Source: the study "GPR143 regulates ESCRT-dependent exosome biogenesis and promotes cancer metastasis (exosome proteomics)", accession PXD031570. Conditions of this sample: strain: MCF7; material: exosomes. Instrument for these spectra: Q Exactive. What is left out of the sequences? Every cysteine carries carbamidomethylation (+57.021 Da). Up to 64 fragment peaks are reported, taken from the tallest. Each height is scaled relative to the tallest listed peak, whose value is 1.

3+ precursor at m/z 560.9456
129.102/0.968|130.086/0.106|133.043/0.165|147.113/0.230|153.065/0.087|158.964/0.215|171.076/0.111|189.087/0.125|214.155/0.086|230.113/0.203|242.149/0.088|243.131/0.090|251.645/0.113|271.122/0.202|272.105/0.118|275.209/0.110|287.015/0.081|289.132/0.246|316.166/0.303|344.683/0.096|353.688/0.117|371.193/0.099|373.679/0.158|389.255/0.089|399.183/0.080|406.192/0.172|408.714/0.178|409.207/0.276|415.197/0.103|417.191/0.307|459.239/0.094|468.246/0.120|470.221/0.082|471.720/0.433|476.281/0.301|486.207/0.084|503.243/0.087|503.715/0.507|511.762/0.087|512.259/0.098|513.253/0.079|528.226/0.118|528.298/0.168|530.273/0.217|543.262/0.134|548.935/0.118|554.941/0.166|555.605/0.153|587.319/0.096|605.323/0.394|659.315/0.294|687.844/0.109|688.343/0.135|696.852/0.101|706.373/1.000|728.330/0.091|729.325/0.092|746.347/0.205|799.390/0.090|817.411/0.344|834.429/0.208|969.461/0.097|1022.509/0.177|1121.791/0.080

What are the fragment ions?
y1 +K: 147.113
y2 +K: 275.209
y3 +N: 389.255
y4 +S: 476.281
y5 +E: 605.323
y6 +T: 706.373
y6^2: 353.688
y7 +Q: 834.429
y8^2 +T: 468.246
y9 +S: 1022.509
y9^2: 511.762
y12^2 +QLE: 696.852
b2 +CK: 289.132
b3 +Q: 417.191
b4 +L: 530.273
b5 +E: 659.315
b6 +S: 746.347
b6^2: 373.679
y1-18: 129.102
y1-17: 130.086
y5-18: 587.319
y6-18^2: 344.683
y7-17: 817.411
y7-18^2: 408.714
y7-17^2: 409.207
y9-17^2: 503.243
y12-18^2: 687.844
b2-18: 271.122
b2-17: 272.105
b3-18: 399.183
b4-18: 512.259
b4-17: 513.253
b6-18: 728.330
b6-17: 729.325
b7-18^2: 415.197
a1: 133.043
parent-18^3: 554.941
ST-18 internal: 171.076
ST internal: 189.087
QL-28 internal: 214.155
TQ internal: 230.113
QL internal: 242.149
LE internal: 243.131
QLE internal: 371.193
y12-18^2 isotope: 688.343

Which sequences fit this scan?
CKQLESTQTESNKK (confidence 99%)

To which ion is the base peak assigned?
Identity of m/z 706.373: y6 - the last 6 residues (TESNKK), charge 1+.